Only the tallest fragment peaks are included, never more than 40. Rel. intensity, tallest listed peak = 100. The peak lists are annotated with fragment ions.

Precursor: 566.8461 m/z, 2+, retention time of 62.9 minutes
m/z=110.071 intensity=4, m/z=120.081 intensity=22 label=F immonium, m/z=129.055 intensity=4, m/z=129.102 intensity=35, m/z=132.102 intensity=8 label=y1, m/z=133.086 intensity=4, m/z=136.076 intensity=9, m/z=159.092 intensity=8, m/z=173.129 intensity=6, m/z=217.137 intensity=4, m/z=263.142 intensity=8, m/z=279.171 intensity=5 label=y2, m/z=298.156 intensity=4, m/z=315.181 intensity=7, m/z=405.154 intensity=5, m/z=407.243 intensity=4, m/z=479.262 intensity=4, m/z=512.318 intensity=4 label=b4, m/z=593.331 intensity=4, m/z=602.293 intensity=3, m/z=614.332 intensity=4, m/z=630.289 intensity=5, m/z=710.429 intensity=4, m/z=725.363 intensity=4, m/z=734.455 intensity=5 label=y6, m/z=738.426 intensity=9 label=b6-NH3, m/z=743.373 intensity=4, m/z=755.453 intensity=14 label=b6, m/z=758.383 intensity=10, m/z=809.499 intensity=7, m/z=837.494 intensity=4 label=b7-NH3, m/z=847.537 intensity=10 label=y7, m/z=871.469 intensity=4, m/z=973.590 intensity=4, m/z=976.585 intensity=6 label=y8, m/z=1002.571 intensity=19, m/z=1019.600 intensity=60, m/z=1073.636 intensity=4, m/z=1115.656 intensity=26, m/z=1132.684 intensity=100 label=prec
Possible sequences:
1) RELLSRVFL [99%]
PTMs: none
Calculated mass: 1131.6764 Da
Mass error: +1.1 ppm
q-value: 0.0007
Measured neutral mass: 1131.678 Da

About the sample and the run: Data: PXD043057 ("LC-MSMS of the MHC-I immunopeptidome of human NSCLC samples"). Material from Homo sapiens was analysed. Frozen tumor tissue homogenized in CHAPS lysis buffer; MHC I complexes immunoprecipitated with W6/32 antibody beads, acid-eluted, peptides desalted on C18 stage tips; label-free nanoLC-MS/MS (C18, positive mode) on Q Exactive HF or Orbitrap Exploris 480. Recorded for this sample: material: lung tumor tissue; clinical group: non-small cell lung carcinoma; extract: MHC class I immunoprecipitation (W6/32), eluted peptides. Note that the peptides were measured with no protease digestion.